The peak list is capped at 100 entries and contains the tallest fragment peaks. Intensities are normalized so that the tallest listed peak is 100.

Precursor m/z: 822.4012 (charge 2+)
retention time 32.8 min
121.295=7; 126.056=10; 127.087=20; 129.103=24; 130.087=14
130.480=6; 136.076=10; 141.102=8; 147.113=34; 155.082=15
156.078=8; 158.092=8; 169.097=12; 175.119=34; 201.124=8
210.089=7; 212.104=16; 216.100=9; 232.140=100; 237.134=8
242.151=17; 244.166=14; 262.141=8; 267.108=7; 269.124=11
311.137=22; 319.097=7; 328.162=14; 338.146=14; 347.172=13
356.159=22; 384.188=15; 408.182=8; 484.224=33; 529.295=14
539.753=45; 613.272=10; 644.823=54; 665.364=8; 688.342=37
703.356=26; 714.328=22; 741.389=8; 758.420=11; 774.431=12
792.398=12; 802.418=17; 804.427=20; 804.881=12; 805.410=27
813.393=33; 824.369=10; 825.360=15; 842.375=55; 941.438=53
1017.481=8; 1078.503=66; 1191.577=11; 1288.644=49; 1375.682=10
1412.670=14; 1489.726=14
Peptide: GPNSPIHVQTEHDGR (prob. 99%)
Formula: C68H106N24O24
Mass error: +4.1 ppm
Bonds covered: 13 of 14
Source protein: SHSP domain-containing protein (hsp-43, B0M0L8)
Protein positions: 223-237
Precursor neutral mass: 1642.788 Da
Peak assignments:
127.087: a2
155.082: b2
158.092: y1-NH3
175.119: y1
212.104: internal PN
232.140: y2
237.134: internal HV
267.108: internal EH
269.124: b3
328.162: a4
338.146: b4-H2O
347.172: y3
356.159: b4
484.224: y4
539.753: y9 2+
613.272: y5
644.823: y11 2+
688.342: y12 2+
703.356: b7
714.328: y6
774.431: a8
802.418: b8
813.393: precursor-H2O 2+
824.369: y7-H2O
825.360: y7-NH3
842.375: y7
941.438: y8
1078.503: y9
1191.577: y10
1288.644: y11
1375.682: y12
1412.670: b13
1489.726: y13

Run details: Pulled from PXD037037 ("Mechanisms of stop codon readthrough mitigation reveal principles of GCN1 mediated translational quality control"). The study's record names Caenorhabditis elegans and Homo sapiens. Protease for the digest: trypsin. MS/MS on Q Exactive HF, fragmentation by HCD.